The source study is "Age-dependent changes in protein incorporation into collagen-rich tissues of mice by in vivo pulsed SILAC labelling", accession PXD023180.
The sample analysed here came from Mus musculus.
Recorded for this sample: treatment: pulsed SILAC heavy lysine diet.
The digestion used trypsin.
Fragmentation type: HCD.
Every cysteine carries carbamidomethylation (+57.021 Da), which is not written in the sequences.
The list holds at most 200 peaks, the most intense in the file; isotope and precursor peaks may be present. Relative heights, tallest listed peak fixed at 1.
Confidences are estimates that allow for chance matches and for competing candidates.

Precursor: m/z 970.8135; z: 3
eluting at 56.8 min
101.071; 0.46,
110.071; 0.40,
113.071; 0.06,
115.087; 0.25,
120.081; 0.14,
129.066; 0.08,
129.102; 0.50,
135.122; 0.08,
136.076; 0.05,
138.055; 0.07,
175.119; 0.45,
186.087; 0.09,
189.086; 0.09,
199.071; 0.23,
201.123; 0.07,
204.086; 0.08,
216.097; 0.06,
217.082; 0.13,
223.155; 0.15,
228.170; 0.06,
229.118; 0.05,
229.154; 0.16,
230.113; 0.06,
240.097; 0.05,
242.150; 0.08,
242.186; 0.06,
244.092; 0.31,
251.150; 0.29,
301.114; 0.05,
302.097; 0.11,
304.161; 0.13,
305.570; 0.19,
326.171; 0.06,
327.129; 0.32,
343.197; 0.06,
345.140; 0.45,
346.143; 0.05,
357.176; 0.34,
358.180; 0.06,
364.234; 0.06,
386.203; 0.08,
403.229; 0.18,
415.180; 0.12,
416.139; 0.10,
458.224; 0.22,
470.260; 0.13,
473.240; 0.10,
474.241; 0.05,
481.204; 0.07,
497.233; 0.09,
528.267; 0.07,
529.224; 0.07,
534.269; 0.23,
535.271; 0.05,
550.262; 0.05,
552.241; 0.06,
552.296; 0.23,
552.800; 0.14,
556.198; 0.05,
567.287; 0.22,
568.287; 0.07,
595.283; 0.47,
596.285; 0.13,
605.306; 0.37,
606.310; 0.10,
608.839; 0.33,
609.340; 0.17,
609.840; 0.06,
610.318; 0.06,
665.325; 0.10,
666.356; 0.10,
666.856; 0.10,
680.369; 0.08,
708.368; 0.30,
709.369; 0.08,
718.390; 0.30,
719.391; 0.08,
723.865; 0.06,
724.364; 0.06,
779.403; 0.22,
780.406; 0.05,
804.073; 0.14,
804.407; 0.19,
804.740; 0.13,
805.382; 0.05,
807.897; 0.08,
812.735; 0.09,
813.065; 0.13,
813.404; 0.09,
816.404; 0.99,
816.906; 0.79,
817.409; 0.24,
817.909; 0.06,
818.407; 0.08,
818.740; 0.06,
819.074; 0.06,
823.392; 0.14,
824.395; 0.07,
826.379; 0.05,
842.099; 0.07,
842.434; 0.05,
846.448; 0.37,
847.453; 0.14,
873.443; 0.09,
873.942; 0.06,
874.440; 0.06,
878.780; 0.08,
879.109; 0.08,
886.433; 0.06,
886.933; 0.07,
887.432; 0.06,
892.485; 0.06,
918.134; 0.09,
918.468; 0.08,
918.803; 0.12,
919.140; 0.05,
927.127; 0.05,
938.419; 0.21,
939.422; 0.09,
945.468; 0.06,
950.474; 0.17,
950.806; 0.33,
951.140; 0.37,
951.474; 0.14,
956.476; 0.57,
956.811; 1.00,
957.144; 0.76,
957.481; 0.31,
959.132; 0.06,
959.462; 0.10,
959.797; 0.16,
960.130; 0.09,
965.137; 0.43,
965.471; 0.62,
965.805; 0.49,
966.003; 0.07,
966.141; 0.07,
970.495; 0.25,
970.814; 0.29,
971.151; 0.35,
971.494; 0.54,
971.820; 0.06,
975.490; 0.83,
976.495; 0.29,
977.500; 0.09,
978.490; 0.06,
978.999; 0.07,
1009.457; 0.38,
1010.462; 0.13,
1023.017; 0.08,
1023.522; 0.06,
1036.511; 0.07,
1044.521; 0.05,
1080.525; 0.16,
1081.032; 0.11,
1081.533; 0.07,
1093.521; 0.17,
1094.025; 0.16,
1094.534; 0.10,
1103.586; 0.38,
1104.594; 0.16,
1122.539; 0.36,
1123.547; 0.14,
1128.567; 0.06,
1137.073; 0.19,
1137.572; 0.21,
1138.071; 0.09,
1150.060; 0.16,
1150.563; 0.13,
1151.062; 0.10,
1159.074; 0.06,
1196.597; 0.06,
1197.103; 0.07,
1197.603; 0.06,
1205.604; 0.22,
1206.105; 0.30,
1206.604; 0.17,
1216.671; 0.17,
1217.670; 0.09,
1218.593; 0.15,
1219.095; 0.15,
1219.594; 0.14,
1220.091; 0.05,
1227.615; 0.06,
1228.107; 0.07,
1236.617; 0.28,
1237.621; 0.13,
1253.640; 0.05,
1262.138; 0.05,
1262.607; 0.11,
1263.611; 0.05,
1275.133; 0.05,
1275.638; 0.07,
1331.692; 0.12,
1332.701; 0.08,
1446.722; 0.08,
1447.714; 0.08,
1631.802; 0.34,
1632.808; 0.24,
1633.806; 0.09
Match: DTQLHLDDALR(+0.98)GQDDLKEQLAMVER - 90%
Mods: citrullination on R11
Precursor mass error: -0.1 ppm
Share of listed intensity explained: 63%
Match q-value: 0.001
Precursor neutral mass: 2909.419 Da
Order not fixed by the main ion series: D1-T2, G12-Q13
Annotated peaks:
| m/z | ion |
|---|---|
| 101.07 | imm(Q) |
| 110.07 | imm(H) |
| 175.12 | y1+ |
| 186.09 | internal-GQ |
| 189.09 | a2+ |
| 199.07 | b2-H2O+ |
| 201.12 | internal-LD-CO |
| 216.10 | internal-QD-CO |
| 217.08 | b2+ |
| 223.16 | internal-LH-CO |
| 229.12 | internal-LD |
| 230.11 | internal-TQ |
| 242.15 | internal-QL |
| 242.19 | internal-LK |
| 244.09 | internal-QD |
| 251.15 | internal-LH |
| 301.11 | internal-GQD |
| 302.10 | internal-DDA |
| 304.16 | y2+ |
| 327.13 | b3-H2O+ |
| 343.20 | internal-TQL |
| 345.14 | b3+ |
| 346.14 | b3+ isotope |
| 364.23 | internal-LHL |
| 386.20 | y3-NH3+ |
| 403.23 | y3+ |
| 415.18 | internal-LDDA |
| 416.14 | internal-GQDD |
| 458.22 | b4+ |
| 481.20 | internal-HLDD |
| 534.27 | y4+ |
| 535.27 | y4+ isotope |
| 552.30 | y9++ |
| 552.80 | y9++ isotope |
| 567.29 | a5+ |
| 568.29 | a5+ isotope |
| 595.28 | b5+ |
| 596.29 | b5+ isotope |
| 605.31 | y5+ |
| 606.31 | y5+ isotope |
| 608.84 | y10++ |
| 609.34 | y10++ isotope |
| 609.84 | y10++ 2nd isotope |
| 666.36 | y11++ |
| 666.86 | y11++ isotope |
| 680.37 | a6+ |
| 708.37 | b6+ |
| 709.37 | b6+ isotope |
| 718.39 | y6+ |
| 719.39 | y6+ isotope |
| 723.87 | y12++ |
| 724.36 | y12++ isotope |
| 805.38 | b7-H2O+ |
| 807.90 | y14-NH3++ |
| 816.40 | y14++ |
| 816.91 | y14++ isotope |
| 817.41 | y14++ 2nd isotope |
| 817.91 | y14++ 3rd isotope |
| 823.39 | b7+ |
| 824.40 | b7+ isotope |
| 846.45 | y7+ |
| 847.45 | y7+ isotope |
| 886.43 | y15-NH3++ |
| 886.93 | y15-NH3++ isotope |
| 887.43 | y15-NH3++ 2nd isotope |
| 938.42 | b8+ |
| 939.42 | b8+ isotope |
| 965.14 | precursor-NH3+++ |
| 965.47 | precursor-NH3+++ isotope |
| 965.81 | precursor-NH3+++ 2nd isotope |
| 966.14 | precursor-NH3+++ 3rd isotope |
| 970.81 | precursor+++ |
| 971.15 | precursor+++ isotope |
| 971.49 | precursor+++ 2nd isotope |
| 971.82 | precursor+++ 3rd isotope |
| 975.49 | y8+ |
| 976.50 | y8+ isotope |
| 977.50 | y8+ 2nd isotope |
| 978.49 | y17-NH3++ |
| 979.00 | y17-NH3++ isotope |
| 1009.46 | b9+ |
| 1010.46 | b9+ isotope |
| 1044.52 | y18++ |
| 1093.52 | y19-NH3++ |
| 1094.03 | y19-NH3++ isotope |
| 1094.53 | y19-NH3++ 2nd isotope |
| 1103.59 | y9+ |
| 1104.59 | y9+ isotope |
| 1122.54 | b10+ |
| 1123.55 | b10+ isotope |
| 1150.06 | y20-NH3++ |
| 1150.56 | y20-NH3++ isotope |
| 1151.06 | y20-NH3++ 2nd isotope |
| 1216.67 | y10+ |
| 1217.67 | y10+ isotope |
| 1218.59 | y21-NH3++ |
| 1219.10 | y21-NH3++ isotope |
| 1219.59 | y21-NH3++ 2nd isotope |
| 1220.09 | y21-NH3++ 3rd isotope |
| 1262.61 | b11-NH3+ |
| 1263.61 | b11-NH3+ isotope |
| 1275.13 | y22-NH3++ |
| 1275.64 | y22-NH3++ isotope |
| 1331.69 | y11+ |
| 1332.70 | y11+ isotope |
| 1446.72 | y12+ |
| 1447.71 | y12+ isotope |
| 1631.80 | y14+ |
| 1632.81 | y14+ isotope |
| 1633.81 | y14+ 2nd isotope |